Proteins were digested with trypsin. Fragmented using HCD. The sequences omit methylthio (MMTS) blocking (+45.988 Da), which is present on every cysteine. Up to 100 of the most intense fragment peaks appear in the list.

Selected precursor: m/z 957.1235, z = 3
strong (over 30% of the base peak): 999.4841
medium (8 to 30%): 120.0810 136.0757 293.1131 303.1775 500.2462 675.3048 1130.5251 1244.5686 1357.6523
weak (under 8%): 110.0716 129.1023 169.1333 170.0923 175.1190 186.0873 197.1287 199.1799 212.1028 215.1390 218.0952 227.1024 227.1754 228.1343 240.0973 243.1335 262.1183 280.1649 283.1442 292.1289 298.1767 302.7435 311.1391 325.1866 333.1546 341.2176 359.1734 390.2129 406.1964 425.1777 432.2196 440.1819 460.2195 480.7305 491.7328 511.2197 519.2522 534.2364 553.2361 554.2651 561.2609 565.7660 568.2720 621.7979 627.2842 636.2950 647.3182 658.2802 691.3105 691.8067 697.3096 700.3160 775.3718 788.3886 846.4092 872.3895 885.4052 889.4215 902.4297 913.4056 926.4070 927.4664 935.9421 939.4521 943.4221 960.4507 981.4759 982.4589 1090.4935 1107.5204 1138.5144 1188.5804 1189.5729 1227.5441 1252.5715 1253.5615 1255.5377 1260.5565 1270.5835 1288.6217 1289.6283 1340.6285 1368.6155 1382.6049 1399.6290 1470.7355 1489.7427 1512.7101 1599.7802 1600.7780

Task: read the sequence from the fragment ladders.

With a charge of 3+, the precursor at m/z 957.1235 amounts to 2868.349 Da as a neutral molecule.

Reading from the C-terminal end, the y series starts at water plus a proton (19.018):
y1 175.1190: +156.1012 = R
y2 303.1775: +128.0585 = Q
y3 432.2196: +129.0421 = E
y4 561.2609: +129.0413 = E
y5 675.3048: +114.0439 = N
y6 788.3886: +113.0838 = L/I
y7 902.4297: +114.0411 = N
y8 999.4841: +97.0544 = P
y9 1130.5251: +131.0410 = M
y10 1244.5686: +114.0435 = N
y11 1357.6523: +113.0837 = L/I
y12 1470.7355: +113.0832 = L/I
y13 1599.7802: +129.0447 = E
Whole peptide (MH+) minus the last y ion: 1269.58 = an unread stretch

The b series goes from the N-terminus, and its starting value is a proton (1.007):
b2 262.1183: +261.1110 = possibly F + N (order not shown)
b3 390.2129: +128.0946 = K
b4 519.2522: +129.0393 = E
b5 647.3182: +128.0660 = Q
b6 775.3718: +128.0536 = Q
b7 889.4215: +114.0497 = N
b8 960.4507: +71.0292 = A
b9 1107.5204: +147.0697 = F
b10 1270.5835: +163.0631 = Y
b11 1399.6290: +129.0455 = E
b12 1512.7101: +113.0811 = L/I

The steps fix [261.1110 Da]KEQQNAFYELLNMPNLNEEQR, where a mass stands for residues that they leave open. L stands for leucine or isoleucine, which have the same mass.

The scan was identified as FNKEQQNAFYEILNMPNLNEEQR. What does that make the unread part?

Gap 261.1110 -> FN (261.111)
Peptide mass: 2868.350 Da (calculated).

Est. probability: 0.99
Fragment ions:
ion	m/z
imm. F	120.0810
imm. Y	136.0757
y1	175.1190
int. NA	186.0873
int. IL-CO	199.1799
int. PN	212.1028
int. EI-CO	215.1390
int. IL	227.1754
int. LN	228.1343
int. EI	243.1335
b2	262.1183
int. FY-CO	283.1442
int. YE	293.1131
y2	303.1775
int. FY	311.1391
int. PNL	325.1866
int. NAF	333.1546
int. ILN	341.2176
int. LNM	359.1734
b3	390.2129
int. YEI	406.1964
y3	432.2196
int. FYE	440.1819
b8²⁺	480.7305
y8-NH3²⁺	491.7328
y8²⁺	500.2462
int. AFYE	511.2197
b4	519.2522
b9²⁺	554.2651
y4	561.2609
y9²⁺	565.7660
int. PNLNE	568.2720
b10-NH3²⁺	627.2842
b5	647.3182
y5-NH3	658.2802
y5	675.3048
b11-H2O²⁺	691.3105
b11-NH3²⁺	691.8067
int. PNLNEE	697.3096
b11²⁺	700.3160
b6	775.3718
y6	788.3886
b7-NH3	872.3895
y7-NH3	885.4052
b7	889.4215
y7	902.4297
b15²⁺	935.9421
b8-NH3	943.4221
b8	960.4507
y8-H2O	981.4759
y8-NH3	982.4589
y8	999.4841
b9-NH3	1090.4935
b9	1107.5204
y9	1130.5251
y10-NH3	1227.5441
y10	1244.5686
b10-H2O	1252.5715
b10-NH3	1253.5615
b10	1270.5835
y11-NH3	1340.6285
y11	1357.6523
b11-NH3	1382.6049
b11	1399.6290
y12	1470.7355
b12	1512.7101
y13	1599.7802
y13 13C	1600.7780